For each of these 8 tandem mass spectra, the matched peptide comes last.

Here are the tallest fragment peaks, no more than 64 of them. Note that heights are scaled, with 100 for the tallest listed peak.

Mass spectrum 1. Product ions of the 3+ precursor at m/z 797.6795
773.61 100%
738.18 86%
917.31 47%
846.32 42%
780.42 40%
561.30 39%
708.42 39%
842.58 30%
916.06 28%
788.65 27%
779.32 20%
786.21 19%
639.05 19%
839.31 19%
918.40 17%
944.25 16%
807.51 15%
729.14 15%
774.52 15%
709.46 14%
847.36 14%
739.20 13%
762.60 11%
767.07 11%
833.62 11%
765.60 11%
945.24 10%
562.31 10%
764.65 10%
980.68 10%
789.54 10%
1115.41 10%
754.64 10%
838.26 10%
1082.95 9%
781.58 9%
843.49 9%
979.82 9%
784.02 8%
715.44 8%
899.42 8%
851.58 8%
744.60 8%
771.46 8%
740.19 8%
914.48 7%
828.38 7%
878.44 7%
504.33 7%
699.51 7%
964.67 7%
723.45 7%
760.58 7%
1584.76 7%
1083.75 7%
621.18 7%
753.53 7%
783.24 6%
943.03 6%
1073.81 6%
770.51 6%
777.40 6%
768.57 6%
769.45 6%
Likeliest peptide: FSSDDYMAPTPDWAVFGAEER
Certainty: 0.90
Cleavages seen: 10 of 20
Precursor neutral mass: 2390.017 Da
Order not shown by the fragments: F1-Y6, P9-T10, P11-W13, E19-R21
Explained peaks:
773.61 100% (y14²⁺)
738.18 86% (y13²⁺)
917.31 47% (b8)
846.32 42% (b7)
780.42 40% (?)
561.30 39% (y5)
708.42 39% (y6)
842.58 30% (b15²⁺)
916.06 28% (b16²⁺)
788.65 27% (?)
779.32 20% (?)
786.21 19% (?)
639.05 19% (y11²⁺)
839.31 19% (y15²⁺)
918.40 17% (b8 isotope)
944.25 16% (b17²⁺)
807.51 15% (y7)
729.14 15% (?)
774.52 15% (?)
709.46 14% (y6 isotope)
847.36 14% (b7 isotope)
739.20 13% (?)
762.60 11% (?)
767.07 11% (?)
833.62 11% (b15-H2O²⁺)
765.60 11% (?)
945.24 10% (?)
562.31 10% (y5 isotope)
764.65 10% (?)
980.68 10% (?)
789.54 10% (?)
1115.41 10% (b10)
754.64 10% (?)
838.26 10% (?)
1082.95 9% (?)
781.58 9% (?)
843.49 9% (?)
979.82 9% (b18²⁺)
784.02 8% (b14-H2O²⁺)
715.44 8% (b6)
899.42 8% (b8-H2O)
851.58 8% (?)
744.60 8% (?)
771.46 8% (?)
740.19 8% (?)
914.48 7% (?)
828.38 7% (b7-H2O)
878.44 7% (y8)
504.33 7% (y4)
699.51 7% (?)
964.67 7% (?)
723.45 7% (?)
760.58 7% (?)
1584.76 7% (b14)
1083.75 7% (?)
621.18 7% (?)
753.53 7% (?)
783.24 6% (?)
943.03 6% (?)
1073.81 6% (?)
770.51 6% (?)
777.40 6% (?)
768.57 6% (?)
769.45 6% (?)

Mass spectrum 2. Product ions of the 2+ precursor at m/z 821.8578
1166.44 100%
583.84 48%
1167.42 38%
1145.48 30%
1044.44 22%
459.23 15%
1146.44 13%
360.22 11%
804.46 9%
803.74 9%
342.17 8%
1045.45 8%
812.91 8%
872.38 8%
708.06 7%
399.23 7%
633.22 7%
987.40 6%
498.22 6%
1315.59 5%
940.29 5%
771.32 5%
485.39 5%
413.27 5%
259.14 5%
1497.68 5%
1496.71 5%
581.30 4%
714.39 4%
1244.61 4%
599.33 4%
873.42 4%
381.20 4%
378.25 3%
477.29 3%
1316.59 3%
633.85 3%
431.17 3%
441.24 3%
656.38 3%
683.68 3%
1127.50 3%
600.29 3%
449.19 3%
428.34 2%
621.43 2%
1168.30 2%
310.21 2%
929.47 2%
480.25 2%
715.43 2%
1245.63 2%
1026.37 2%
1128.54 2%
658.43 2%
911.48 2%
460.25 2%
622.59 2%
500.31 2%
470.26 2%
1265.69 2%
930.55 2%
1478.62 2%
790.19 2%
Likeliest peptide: EFTVPEGM(ox)DC(cam)SQVK
Certainty: 0.90
Cleavages seen: 4 of 13
Precursor neutral mass: 1641.701 Da
Order not shown by the fragments: E1-T3, P5-E6, G7-D9, C10-K14
Explained peaks:
1166.44 100% (y10)
583.84 48% (y10²⁺)
1167.42 38% (y10 isotope)
1145.48 30% (?)
1044.44 22% (?)
459.23 15% (b4-H2O)
1146.44 13% (?)
360.22 11% (b3-H2O)
804.46 9% (?)
803.74 9% (?)
342.17 8% (?)
1045.45 8% (?)
812.91 8% (precursor-H2O²⁺)
872.38 8% (?)
708.06 7% (?)
399.23 7% (?)
633.22 7% (?)
987.40 6% (?)
498.22 6% (?)
1315.59 5% (?)
940.29 5% (y8)
771.32 5% (?)
485.39 5% (?)
413.27 5% (?)
259.14 5% (b2-H2O)
1497.68 5% (?)
1496.71 5% (?)
581.30 4% (?)
714.39 4% (?)
1244.61 4% (?)
599.33 4% (?)
873.42 4% (?)
381.20 4% (?)
378.25 3% (b3)
477.29 3% (b4)
1316.59 3% (?)
633.85 3% (?)
431.17 3% (?)
441.24 3% (?)
656.38 3% (?)
683.68 3% (?)
1127.50 3% (?)
600.29 3% (?)
449.19 3% (a4)
428.34 2% (?)
621.43 2% (y5)
1168.30 2% (?)
310.21 2% (?)
929.47 2% (?)
480.25 2% (?)
715.43 2% (?)
1245.63 2% (?)
1026.37 2% (?)
1128.54 2% (?)
658.43 2% (?)
911.48 2% (?)
460.25 2% (b4-H2O isotope)
622.59 2% (?)
500.31 2% (?)
470.26 2% (?)
1265.69 2% (?)
930.55 2% (?)
1478.62 2% (b13-H2O)
790.19 2% (?)

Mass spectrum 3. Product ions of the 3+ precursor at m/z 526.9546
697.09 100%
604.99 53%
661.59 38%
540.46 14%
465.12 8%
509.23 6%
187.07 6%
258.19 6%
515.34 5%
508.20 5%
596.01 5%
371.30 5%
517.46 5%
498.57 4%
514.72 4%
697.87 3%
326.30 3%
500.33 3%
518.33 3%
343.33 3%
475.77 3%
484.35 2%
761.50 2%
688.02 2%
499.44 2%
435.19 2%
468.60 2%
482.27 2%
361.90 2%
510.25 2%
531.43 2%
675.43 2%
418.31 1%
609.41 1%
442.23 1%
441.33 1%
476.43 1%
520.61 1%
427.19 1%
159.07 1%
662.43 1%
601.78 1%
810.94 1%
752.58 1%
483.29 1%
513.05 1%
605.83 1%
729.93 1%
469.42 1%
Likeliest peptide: GEALEEDLIAHIIR
Certainty: 0.99
Cleavages seen: 6 of 13
Species: Magallana gigas
Precursor neutral mass: 1577.842 Da
Order not shown by the fragments: D7-R14
Explained peaks:
697.09 100% (y12²⁺)
604.99 53% (y10²⁺)
661.59 38% (y11²⁺)
540.46 14% (y9²⁺)
465.12 8% (y12³⁺)
509.23 6% (?)
187.07 6% (b2)
258.19 6% (b3)
515.34 5% (?)
508.20 5% (y13³⁺)
596.01 5% (y10-H2O²⁺)
371.30 5% (b4)
517.46 5% (?)
498.57 4% (?)
514.72 4% (?)
697.87 3% (?)
326.30 3% (?)
500.33 3% (b5)
518.33 3% (?)
343.33 3% (?)
475.77 3% (y8²⁺)
484.35 2% (?)
761.50 2% (y13²⁺)
688.02 2% (y12-H2O²⁺)
499.44 2% (?)
435.19 2% (?)
468.60 2% (?)
482.27 2% (?)
361.90 2% (?)
510.25 2% (?)
531.43 2% (?)
675.43 2% (?)
418.31 1% (?)
609.41 1% (?)
442.23 1% (?)
441.33 1% (?)
476.43 1% (?)
520.61 1% (?)
427.19 1% (?)
159.07 1% (?)
662.43 1% (?)
601.78 1% (?)
810.94 1% (?)
752.58 1% (?)
483.29 1% (?)
513.05 1% (?)
605.83 1% (?)
729.93 1% (?)
469.42 1% (?)

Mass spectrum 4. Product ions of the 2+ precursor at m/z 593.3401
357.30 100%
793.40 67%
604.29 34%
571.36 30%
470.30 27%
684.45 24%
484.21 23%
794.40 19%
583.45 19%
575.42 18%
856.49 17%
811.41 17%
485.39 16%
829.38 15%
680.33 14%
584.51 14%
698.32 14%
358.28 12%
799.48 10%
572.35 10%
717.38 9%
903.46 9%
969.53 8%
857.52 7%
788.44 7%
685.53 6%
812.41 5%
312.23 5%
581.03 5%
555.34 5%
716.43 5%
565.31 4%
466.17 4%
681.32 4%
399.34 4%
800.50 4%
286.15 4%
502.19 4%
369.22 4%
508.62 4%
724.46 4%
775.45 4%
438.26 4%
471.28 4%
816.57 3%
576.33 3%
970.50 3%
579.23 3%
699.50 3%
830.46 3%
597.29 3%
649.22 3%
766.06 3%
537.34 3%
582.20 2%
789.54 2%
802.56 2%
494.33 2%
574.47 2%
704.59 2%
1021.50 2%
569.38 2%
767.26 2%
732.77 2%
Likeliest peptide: ESLGDLTIPLK
Certainty: 0.99
Cleavages seen: 7 of 10
Precursor neutral mass: 1184.666 Da
Order not shown by the fragments: E1-S2, P9-K11
Explained peaks:
357.30 100% (y3)
793.40 67% (?)
604.29 34% (?)
571.36 30% (y5)
470.30 27% (y4)
684.45 24% (y6)
484.21 23% (b5-H2O)
794.40 19% (?)
583.45 19% (?)
575.42 18% (?)
856.49 17% (y8)
811.41 17% (b8-H2O)
485.39 16% (?)
829.38 15% (b8)
680.33 14% (?)
584.51 14% (?)
698.32 14% (b7-H2O)
358.28 12% (y3 isotope)
799.48 10% (y7)
572.35 10% (y5 isotope)
717.38 9% (?)
903.46 9% (?)
969.53 8% (y9)
857.52 7% (y8 isotope)
788.44 7% (?)
685.53 6% (y6 isotope)
812.41 5% (b8-H2O isotope)
312.23 5% (b3-H2O)
581.03 5% (?)
555.34 5% (?)
716.43 5% (b7)
565.31 4% (?)
466.17 4% (?)
681.32 4% (?)
399.34 4% (?)
800.50 4% (y7 isotope)
286.15 4% (y5²⁺)
502.19 4% (b5)
369.22 4% (b4-H2O)
508.62 4% (?)
724.46 4% (?)
775.45 4% (?)
438.26 4% (?)
471.28 4% (y4 isotope)
816.57 3% (?)
576.33 3% (?)
970.50 3% (y9 isotope)
579.23 3% (?)
699.50 3% (b7-H2O isotope)
830.46 3% (b8 isotope)
597.29 3% (b6-H2O)
649.22 3% (?)
766.06 3% (?)
537.34 3% (?)
582.20 2% (?)
789.54 2% (?)
802.56 2% (?)
494.33 2% (?)
574.47 2% (?)
704.59 2% (?)
1021.50 2% (b10-H2O)
569.38 2% (?)
767.26 2% (?)
732.77 2% (?)

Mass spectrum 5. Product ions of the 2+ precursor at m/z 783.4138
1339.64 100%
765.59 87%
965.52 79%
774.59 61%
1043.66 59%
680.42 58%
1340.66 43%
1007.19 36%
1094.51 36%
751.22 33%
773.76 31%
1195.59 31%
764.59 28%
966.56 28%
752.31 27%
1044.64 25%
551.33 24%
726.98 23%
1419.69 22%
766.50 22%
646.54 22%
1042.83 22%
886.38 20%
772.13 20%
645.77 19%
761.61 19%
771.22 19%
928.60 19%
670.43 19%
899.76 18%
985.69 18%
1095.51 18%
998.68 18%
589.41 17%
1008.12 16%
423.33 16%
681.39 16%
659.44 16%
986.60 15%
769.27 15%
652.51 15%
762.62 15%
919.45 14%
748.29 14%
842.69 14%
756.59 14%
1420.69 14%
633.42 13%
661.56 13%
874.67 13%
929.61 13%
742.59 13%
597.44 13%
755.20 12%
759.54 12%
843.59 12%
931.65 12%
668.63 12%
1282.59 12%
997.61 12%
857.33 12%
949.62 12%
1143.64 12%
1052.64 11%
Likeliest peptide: LIGSTEWVEQYIK
Certainty: 0.99
Cleavages seen: 10 of 12
Precursor neutral mass: 1564.813 Da
Order not shown by the fragments: W7-V8, Y11-I12
Explained peaks:
1339.64 100% (y11)
765.59 87% (?)
965.52 79% (y7)
774.59 61% (precursor-H2O²⁺)
1043.66 59% (?)
680.42 58% (y5)
1340.66 43% (y11 isotope)
1007.19 36% (?)
1094.51 36% (y8)
751.22 33% (?)
773.76 31% (?)
1195.59 31% (y9)
764.59 28% (?)
966.56 28% (y7 isotope)
752.31 27% (?)
1044.64 25% (?)
551.33 24% (y4)
726.98 23% (y12²⁺)
1419.69 22% (b12)
766.50 22% (?)
646.54 22% (?)
1042.83 22% (?)
886.38 20% (b8)
772.13 20% (?)
645.77 19% (?)
761.61 19% (?)
771.22 19% (?)
928.60 19% (?)
670.43 19% (y11²⁺)
899.76 18% (?)
985.69 18% (?)
1095.51 18% (y8 isotope)
998.68 18% (?)
589.41 17% (?)
1008.12 16% (?)
423.33 16% (y3)
681.39 16% (y5 isotope)
659.44 16% (?)
986.60 15% (?)
769.27 15% (?)
652.51 15% (?)
762.62 15% (?)
919.45 14% (?)
748.29 14% (?)
842.69 14% (?)
756.59 14% (?)
1420.69 14% (b12 isotope)
633.42 13% (?)
661.56 13% (?)
874.67 13% (?)
929.61 13% (?)
742.59 13% (?)
597.44 13% (?)
755.20 12% (?)
759.54 12% (?)
843.59 12% (?)
931.65 12% (?)
668.63 12% (?)
1282.59 12% (y10)
997.61 12% (?)
857.33 12% (?)
949.62 12% (?)
1143.64 12% (b10)
1052.64 11% (?)

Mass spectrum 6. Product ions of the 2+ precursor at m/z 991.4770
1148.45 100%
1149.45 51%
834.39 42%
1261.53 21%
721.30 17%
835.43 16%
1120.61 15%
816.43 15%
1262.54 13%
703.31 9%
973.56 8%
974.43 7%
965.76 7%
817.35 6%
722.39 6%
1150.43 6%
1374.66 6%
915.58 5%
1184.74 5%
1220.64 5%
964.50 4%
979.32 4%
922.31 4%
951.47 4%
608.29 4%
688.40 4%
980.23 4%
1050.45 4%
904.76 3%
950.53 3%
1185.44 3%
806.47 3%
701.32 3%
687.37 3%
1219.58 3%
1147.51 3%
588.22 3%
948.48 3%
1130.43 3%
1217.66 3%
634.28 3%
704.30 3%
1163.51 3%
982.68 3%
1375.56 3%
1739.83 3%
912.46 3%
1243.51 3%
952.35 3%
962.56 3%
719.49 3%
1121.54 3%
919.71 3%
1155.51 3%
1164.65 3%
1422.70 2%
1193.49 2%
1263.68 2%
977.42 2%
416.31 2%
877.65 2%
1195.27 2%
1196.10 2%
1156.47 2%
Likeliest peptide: DTVYEILPESFQDSNPK
Certainty: 0.90
Cleavages seen: 6 of 16
Precursor neutral mass: 1980.939 Da
Order not shown by the fragments: D1-E5, P8-E9, F11-Q12, D13-K17
Explained peaks:
1148.45 100% (y10)
1149.45 51% (y10 isotope)
834.39 42% (b7)
1261.53 21% (y11)
721.30 17% (b6)
835.43 16% (?)
1120.61 15% (?)
816.43 15% (b7-H2O)
1262.54 13% (y11 isotope)
703.31 9% (b6-H2O)
973.56 8% (?)
974.43 7% (?)
965.76 7% (?)
817.35 6% (?)
722.39 6% (b6 isotope)
1150.43 6% (?)
1374.66 6% (y12)
915.58 5% (?)
1184.74 5% (?)
1220.64 5% (?)
964.50 4% (?)
979.32 4% (?)
922.31 4% (y8)
951.47 4% (?)
608.29 4% (b5)
688.40 4% (?)
980.23 4% (?)
1050.45 4% (?)
904.76 3% (?)
950.53 3% (?)
1185.44 3% (?)
806.47 3% (a7)
701.32 3% (?)
687.37 3% (?)
1219.58 3% (?)
1147.51 3% (b10)
588.22 3% (?)
948.48 3% (?)
1130.43 3% (?)
1217.66 3% (?)
634.28 3% (?)
704.30 3% (?)
1163.51 3% (?)
982.68 3% (?)
1375.56 3% (y12 isotope)
1739.83 3% (?)
912.46 3% (?)
1243.51 3% (y11-H2O)
952.35 3% (?)
962.56 3% (?)
719.49 3% (?)
1121.54 3% (?)
919.71 3% (?)
1155.51 3% (?)
1164.65 3% (?)
1422.70 2% (b12)
1193.49 2% (?)
1263.68 2% (?)
977.42 2% (?)
416.31 2% (?)
877.65 2% (?)
1195.27 2% (?)
1196.10 2% (?)
1156.47 2% (?)

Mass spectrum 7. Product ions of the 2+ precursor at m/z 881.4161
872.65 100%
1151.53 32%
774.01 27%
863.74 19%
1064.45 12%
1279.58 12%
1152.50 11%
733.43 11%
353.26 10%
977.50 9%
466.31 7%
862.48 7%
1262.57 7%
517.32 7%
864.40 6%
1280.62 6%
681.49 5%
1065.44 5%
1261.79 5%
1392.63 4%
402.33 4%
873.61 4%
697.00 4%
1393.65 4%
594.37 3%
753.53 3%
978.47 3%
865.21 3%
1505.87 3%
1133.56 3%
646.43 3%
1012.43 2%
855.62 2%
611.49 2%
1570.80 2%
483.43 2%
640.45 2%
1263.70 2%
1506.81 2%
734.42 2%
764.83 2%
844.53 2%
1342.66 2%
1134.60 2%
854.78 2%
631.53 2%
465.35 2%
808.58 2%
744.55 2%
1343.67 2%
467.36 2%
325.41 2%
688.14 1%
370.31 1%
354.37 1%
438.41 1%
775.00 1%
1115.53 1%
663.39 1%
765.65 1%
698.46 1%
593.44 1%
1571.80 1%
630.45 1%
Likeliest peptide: QQLLQSSDESEDQVR
Certainty: 0.99
Cleavages seen: 11 of 14
Precursor neutral mass: 1760.818 Da
Order not shown by the fragments: Q13-R15
Explained peaks:
872.65 100% (precursor-H2O²⁺)
1151.53 32% (y10)
774.01 27% (?)
863.74 19% (?)
1064.45 12% (y9)
1279.58 12% (y11)
1152.50 11% (y10 isotope)
733.43 11% (y6)
353.26 10% (b3-NH3)
977.50 9% (y8)
466.31 7% (b4-NH3)
862.48 7% (y7)
1262.57 7% (y11-NH3)
517.32 7% (y4)
864.40 6% (?)
1280.62 6% (y11 isotope)
681.49 5% (b6-NH3)
1065.44 5% (y9 isotope)
1261.79 5% (?)
1392.63 4% (y12)
402.33 4% (y3)
873.61 4% (?)
697.00 4% (y12²⁺)
1393.65 4% (y12 isotope)
594.37 3% (b5-NH3)
753.53 3% (y13²⁺)
978.47 3% (y8 isotope)
865.21 3% (?)
1505.87 3% (y13)
1133.56 3% (y10-H2O)
646.43 3% (y5)
1012.43 2% (b9-NH3)
855.62 2% (?)
611.49 2% (b5)
1570.80 2% (b14-NH3)
483.43 2% (b4)
640.45 2% (y11²⁺)
1263.70 2% (y11-NH3 isotope)
1506.81 2% (y13 isotope)
734.42 2% (y6 isotope)
764.83 2% (?)
844.53 2% (?)
1342.66 2% (b12-H2O)
1134.60 2% (?)
854.78 2% (?)
631.53 2% (?)
465.35 2% (b4-H2O)
808.58 2% (?)
744.55 2% (?)
1343.67 2% (?)
467.36 2% (b4-NH3 isotope)
325.41 2% (?)
688.14 1% (?)
370.31 1% (?)
354.37 1% (b3-NH3 isotope)
438.41 1% (?)
775.00 1% (?)
1115.53 1% (?)
663.39 1% (?)
765.65 1% (?)
698.46 1% (b6)
593.44 1% (?)
1571.80 1% (b14-NH3 isotope)
630.45 1% (?)

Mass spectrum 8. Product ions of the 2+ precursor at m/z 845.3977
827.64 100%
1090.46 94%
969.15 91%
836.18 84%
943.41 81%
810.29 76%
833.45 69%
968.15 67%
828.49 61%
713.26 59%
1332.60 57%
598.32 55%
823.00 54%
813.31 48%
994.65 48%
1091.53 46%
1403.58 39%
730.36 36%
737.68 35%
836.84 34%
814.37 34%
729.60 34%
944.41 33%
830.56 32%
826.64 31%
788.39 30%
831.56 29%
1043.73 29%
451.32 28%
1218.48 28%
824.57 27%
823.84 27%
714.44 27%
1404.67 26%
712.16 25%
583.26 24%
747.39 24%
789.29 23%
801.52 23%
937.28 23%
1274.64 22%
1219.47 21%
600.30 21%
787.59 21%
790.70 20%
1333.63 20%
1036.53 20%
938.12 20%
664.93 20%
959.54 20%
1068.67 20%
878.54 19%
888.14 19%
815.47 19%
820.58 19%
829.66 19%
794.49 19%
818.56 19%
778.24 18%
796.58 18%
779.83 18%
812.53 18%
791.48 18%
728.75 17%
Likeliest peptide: NTAANQFTEDFYLR
Certainty: 0.99
Cleavages seen: 9 of 13
Species: Magallana gigas
Precursor neutral mass: 1688.781 Da
Order not shown by the fragments: T2-A3, T8-E9, Y12-R14
Explained peaks:
827.64 100% (?)
1090.46 94% (y8)
969.15 91% (?)
836.18 84% (precursor-H2O²⁺)
943.41 81% (y7)
810.29 76% (?)
833.45 69% (?)
968.15 67% (?)
828.49 61% (?)
713.26 59% (y5)
1332.60 57% (y10)
598.32 55% (y4)
823.00 54% (?)
813.31 48% (?)
994.65 48% (?)
1091.53 46% (y8 isotope)
1403.58 39% (y11)
730.36 36% (?)
737.68 35% (?)
836.84 34% (?)
814.37 34% (?)
729.60 34% (?)
944.41 33% (y7 isotope)
830.56 32% (?)
826.64 31% (?)
788.39 30% (y13²⁺)
831.56 29% (?)
1043.73 29% (?)
451.32 28% (y3)
1218.48 28% (y9)
824.57 27% (?)
823.84 27% (?)
714.44 27% (y5 isotope)
1404.67 26% (y11 isotope)
712.16 25% (?)
583.26 24% (b6-NH3)
747.39 24% (b7)
789.29 23% (?)
801.52 23% (?)
937.28 23% (?)
1274.64 22% (?)
1219.47 21% (y9 isotope)
600.30 21% (b6)
787.59 21% (?)
790.70 20% (?)
1333.63 20% (y10 isotope)
1036.53 20% (?)
938.12 20% (?)
664.93 20% (?)
959.54 20% (?)
1068.67 20% (?)
878.54 19% (?)
888.14 19% (?)
815.47 19% (?)
820.58 19% (?)
829.66 19% (?)
794.49 19% (?)
818.56 19% (?)
778.24 18% (?)
796.58 18% (?)
779.83 18% (?)
812.53 18% (?)
791.48 18% (?)
728.75 17% (?)

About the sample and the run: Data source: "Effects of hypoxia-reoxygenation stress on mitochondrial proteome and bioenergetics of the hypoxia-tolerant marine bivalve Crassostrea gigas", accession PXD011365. Origin (species): Magallana gigas. Conditions of this sample: material: gill mitochondria; extract: phosphoprotein-enriched mitochondrial proteins. The proteins had been digested by trypsin. Fragments were measured at unit resolution, so match them within 0.5 m/z.